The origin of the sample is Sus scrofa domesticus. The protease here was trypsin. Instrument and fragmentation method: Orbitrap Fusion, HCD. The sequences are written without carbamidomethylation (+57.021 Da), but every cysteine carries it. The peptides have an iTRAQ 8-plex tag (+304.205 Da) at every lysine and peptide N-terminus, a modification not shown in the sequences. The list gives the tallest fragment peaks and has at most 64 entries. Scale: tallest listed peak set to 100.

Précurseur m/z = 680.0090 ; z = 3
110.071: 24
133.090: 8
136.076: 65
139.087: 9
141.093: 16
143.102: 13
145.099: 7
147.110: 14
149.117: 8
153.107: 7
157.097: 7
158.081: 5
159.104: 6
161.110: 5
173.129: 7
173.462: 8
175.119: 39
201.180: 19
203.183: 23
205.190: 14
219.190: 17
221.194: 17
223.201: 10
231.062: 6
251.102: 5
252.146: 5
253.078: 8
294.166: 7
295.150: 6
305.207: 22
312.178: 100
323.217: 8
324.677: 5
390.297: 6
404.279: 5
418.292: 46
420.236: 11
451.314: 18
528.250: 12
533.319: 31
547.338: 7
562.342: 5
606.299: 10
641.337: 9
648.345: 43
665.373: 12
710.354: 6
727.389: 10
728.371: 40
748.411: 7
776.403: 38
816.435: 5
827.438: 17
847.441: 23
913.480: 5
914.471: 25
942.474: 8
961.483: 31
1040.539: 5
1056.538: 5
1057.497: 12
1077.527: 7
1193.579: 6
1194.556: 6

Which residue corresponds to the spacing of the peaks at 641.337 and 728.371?
Observed 87.034, residue mass 87.032, matched to serine (S).

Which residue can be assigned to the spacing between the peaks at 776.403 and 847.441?
Difference 71.038, in line with alanine (A) (residue mass 71.037).

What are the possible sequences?
LDDQANYSVSLTN(deam)HR, 0.99

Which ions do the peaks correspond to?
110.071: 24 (imm(H))
133.090: 8 (unknown)
136.076: 65 (imm(Y))
139.087: 9 (unknown)
141.093: 16 (unknown)
143.102: 13 (unknown)
145.099: 7 (unknown)
147.110: 14 (unknown)
149.117: 8 (unknown)
153.107: 7 (unknown)
157.097: 7 (unknown)
158.081: 5 (unknown)
159.104: 6 (unknown)
161.110: 5 (unknown)
173.129: 7 (unknown)
173.462: 8 (unknown)
175.119: 39 (y1)
201.180: 19 (unknown)
203.183: 23 (unknown)
205.190: 14 (unknown)
219.190: 17 (unknown)
221.194: 17 (unknown)
223.201: 10 (unknown)
231.062: 6 (int DD)
251.102: 5 (int YS)
252.146: 5 (unknown)
253.078: 8 (unknown)
294.166: 7 (y2-H2O)
295.150: 6 (y2-NH3)
305.207: 22 (unknown)
312.178: 100 (y2)
323.217: 8 (unknown)
324.677: 5 (unknown)
390.297: 6 (a1)
404.279: 5 (unknown)
418.292: 46 (b1)
420.236: 11 (unknown)
451.314: 18 (unknown)
528.250: 12 (y4)
533.319: 31 (b2)
547.338: 7 (unknown)
562.342: 5 (unknown)
606.299: 10 (unknown)
641.337: 9 (y5)
648.345: 43 (b3)
665.373: 12 (unknown)
710.354: 6 (y6-H2O)
727.389: 10 (unknown)
728.371: 40 (y6)
748.411: 7 (a4)
776.403: 38 (b4)
816.435: 5 (unknown)
827.438: 17 (y7)
847.441: 23 (b5)
913.480: 5 (unknown)
914.471: 25 (y8)
942.474: 8 (unknown)
961.483: 31 (b6)
1040.539: 5 (unknown)
1056.538: 5 (unknown)
1057.497: 12 (unknown)
1077.527: 7 (y9)
1193.579: 6 (b8-H2O)
1194.556: 6 (b8-NH3)

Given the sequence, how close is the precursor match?
From the calculated m/z, 680.0096, an error of -0.9 ppm follows.

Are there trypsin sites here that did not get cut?
None present.

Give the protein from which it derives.
Titin (A0A480SN35), residues 7478 to 7492 (shared; other genes: 18).

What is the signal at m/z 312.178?
Ion: y2. m/z: 312.178. Corresponds to the last 2 residues (HR), charge 1+.